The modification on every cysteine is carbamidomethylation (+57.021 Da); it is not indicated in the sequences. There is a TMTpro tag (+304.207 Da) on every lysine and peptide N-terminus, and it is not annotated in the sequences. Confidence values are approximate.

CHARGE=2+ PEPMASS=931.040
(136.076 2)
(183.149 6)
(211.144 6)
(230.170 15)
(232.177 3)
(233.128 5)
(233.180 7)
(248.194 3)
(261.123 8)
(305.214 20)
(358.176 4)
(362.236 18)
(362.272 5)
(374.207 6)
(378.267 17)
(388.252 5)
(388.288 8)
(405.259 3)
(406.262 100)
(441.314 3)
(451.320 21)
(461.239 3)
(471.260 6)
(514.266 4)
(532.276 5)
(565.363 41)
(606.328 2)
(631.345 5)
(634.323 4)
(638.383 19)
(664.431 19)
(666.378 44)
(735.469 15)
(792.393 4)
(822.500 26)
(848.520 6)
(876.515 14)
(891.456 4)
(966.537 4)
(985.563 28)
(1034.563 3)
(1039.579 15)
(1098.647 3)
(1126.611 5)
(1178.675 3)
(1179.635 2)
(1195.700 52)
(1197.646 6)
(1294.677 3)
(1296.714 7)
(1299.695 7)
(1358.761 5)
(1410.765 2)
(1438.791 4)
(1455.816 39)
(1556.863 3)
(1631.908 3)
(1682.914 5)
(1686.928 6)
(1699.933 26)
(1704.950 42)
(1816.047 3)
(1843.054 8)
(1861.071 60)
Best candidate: TPYPIYSAVNK 99%
Mods: only the fixed ones; Molecular formula: C75[13C]14H139N15[15N]4O23; Theoretical neutral mass: 1860.0642 Da; Explained intensity: 76%; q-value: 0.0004; Species: Python bivittatus; Neutral mass: 1860.065 Da
Labelled peaks:
136.08: Y immonium
183.15: PI-CO internal
211.14: PI internal
233.13: PY-CO internal
261.12: PY internal
305.21: whole tag
358.18: PYP internal
374.21: YPI internal
378.27: a(1)
406.26: b(1)
451.32: y(1)
461.24: PIYS internal
471.26: PYPI internal
532.28: PIYSA internal
565.36: y(2)
631.35: PIYSAV internal
634.32: PYPIY internal
638.38: a(3)
664.43: y(3)
666.38: b(3)
735.47: y(4)
822.50: y(5)
848.52: a(5)
876.52: b(5)
985.56: y(6)
1039.58: b(6)
1098.65: y(7)
1126.61: b(7)
1178.68: y(8)-NH3
1179.64: b(8)-H2O
1195.70: y(8)
1197.65: b(8)
1296.71: b(9)
1358.76: y(9)
1410.77: b(10)
1438.79: y(10)-NH3
1455.82: y(10)
1861.07: prec

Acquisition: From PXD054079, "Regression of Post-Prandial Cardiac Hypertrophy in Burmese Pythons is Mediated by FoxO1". The sample was taken from Python bivittatus. Experimental condition: material: heart ventricle tissue; mixed: pooled feeding timepoints (TMT multiplex). Peptides were generated by digestion with trypsin. Spectra from Q Exactive HF-X. These are deconvoluted peaks, so an ion of higher charge, the precursor included, can appear at its 1+ m/z.